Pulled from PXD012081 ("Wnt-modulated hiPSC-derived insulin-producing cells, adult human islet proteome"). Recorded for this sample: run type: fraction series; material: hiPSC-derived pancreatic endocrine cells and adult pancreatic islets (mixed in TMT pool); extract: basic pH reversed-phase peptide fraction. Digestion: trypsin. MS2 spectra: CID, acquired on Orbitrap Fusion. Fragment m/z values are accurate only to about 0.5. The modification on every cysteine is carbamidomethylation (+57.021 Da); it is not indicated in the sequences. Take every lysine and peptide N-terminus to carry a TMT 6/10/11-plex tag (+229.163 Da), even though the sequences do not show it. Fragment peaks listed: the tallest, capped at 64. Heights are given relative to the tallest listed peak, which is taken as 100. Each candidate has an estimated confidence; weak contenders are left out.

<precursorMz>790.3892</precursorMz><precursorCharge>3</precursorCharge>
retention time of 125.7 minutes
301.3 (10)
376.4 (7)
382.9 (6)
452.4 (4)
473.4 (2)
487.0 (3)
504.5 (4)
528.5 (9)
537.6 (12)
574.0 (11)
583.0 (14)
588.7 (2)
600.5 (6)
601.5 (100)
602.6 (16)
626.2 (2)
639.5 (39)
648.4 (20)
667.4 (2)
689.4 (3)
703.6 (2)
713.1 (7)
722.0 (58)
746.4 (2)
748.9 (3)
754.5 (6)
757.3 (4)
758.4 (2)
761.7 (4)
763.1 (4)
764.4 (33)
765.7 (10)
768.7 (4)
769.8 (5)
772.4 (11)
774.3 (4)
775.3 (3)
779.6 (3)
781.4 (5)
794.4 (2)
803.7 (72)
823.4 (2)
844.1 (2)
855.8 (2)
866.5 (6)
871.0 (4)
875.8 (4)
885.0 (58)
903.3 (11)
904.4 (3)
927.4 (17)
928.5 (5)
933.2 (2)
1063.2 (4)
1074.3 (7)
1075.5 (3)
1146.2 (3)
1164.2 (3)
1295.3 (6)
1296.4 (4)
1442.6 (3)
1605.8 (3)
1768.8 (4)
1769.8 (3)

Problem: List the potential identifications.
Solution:
1. SQEDTICTMFYYPQK, 99%

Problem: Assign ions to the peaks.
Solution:
601.5	y3
803.7	b11++
885.0	b12++
722.0	b10++
639.5	b9-H2O++
764.4	y4
648.4	b9++
927.4	y5
602.6	y3 13C
583.0	b8++
537.6	y6++
574.0	b3 or b8-H2O++
772.4	b5-H2O
903.3	b6
301.3	y3++
1074.3	y6
1295.3	b9
928.5	y5 13C
875.8	b12-H2O++
1063.2	b7
1768.8	b12
1296.4	b9 13C
1605.8	b11
1442.6	b10
904.4	b6 13C
1769.8	b12 13C
794.4	b11-H2O++
746.4	y4-H2O

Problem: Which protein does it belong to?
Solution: Tyrosine-protein phosphatase non-receptor type 13 (PTPN13, Q12923), residues 1699 to 1713.

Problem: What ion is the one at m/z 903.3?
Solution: m/z 903.3 = b6; the first 6 residues (SQEDTI), charge 1+.

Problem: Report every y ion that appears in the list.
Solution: y3, y4, y5 and y6.

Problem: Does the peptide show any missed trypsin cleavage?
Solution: Count: 0.